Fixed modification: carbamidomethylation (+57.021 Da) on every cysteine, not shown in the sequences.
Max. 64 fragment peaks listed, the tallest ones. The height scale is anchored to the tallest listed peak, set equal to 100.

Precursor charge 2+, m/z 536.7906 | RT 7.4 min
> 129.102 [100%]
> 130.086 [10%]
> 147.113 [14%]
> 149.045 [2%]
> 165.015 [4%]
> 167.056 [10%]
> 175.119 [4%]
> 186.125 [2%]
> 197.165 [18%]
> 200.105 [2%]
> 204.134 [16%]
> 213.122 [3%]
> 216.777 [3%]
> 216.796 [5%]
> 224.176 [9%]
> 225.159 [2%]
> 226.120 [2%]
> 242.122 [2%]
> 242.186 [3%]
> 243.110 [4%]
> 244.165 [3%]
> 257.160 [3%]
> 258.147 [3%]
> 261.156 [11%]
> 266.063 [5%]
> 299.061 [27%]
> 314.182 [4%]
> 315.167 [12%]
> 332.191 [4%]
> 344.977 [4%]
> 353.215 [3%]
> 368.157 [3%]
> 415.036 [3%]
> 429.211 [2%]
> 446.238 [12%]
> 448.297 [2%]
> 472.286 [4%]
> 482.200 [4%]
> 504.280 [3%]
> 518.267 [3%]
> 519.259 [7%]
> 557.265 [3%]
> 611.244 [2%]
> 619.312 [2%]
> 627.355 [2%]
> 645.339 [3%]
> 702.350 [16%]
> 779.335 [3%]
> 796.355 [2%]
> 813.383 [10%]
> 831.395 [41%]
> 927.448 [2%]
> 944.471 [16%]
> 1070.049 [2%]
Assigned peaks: 129.102 = y1-H2O, 130.086 = y1-NH3, 147.113 = y1, 186.125 = y2-H2O, 200.105 = internal AQ, 204.134 = y2, 224.176 = b2-H2O, 225.159 = b2-NH3, 242.186 = b2, 243.110 = internal QN, 314.182 = b6++, 315.167 = y3-NH3, 332.191 = y3, 353.215 = b3-H2O, 429.211 = y4-NH3, 446.238 = y4, 557.265 = y5-NH3, 627.355 = b6, 645.339 = y6, 702.350 = y7, 813.383 = y8-H2O, 831.395 = y8, 927.448 = y9-NH3, 944.471 = y9
Candidate peptides:
1. KIEGAQNQGK | almost certain, 99%
Monoisotopic mass: 1071.5673 Da | Error: -0.6 ppm | Backbone bonds with an ion: 8 of 9 | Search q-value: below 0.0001 | Source protein: Ribosome-binding protein 1 (Rrbp1, Q99PL5) | Order taken from the database: A5-Q6

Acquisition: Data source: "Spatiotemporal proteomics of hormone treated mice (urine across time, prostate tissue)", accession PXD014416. Taxonomy: Mus musculus. Conditions of this sample: material: prostate; treatment: untreated; time: 8 weeks. Digestion was done with trypsin. Instrument and fragmentation method: Q Exactive, HCD.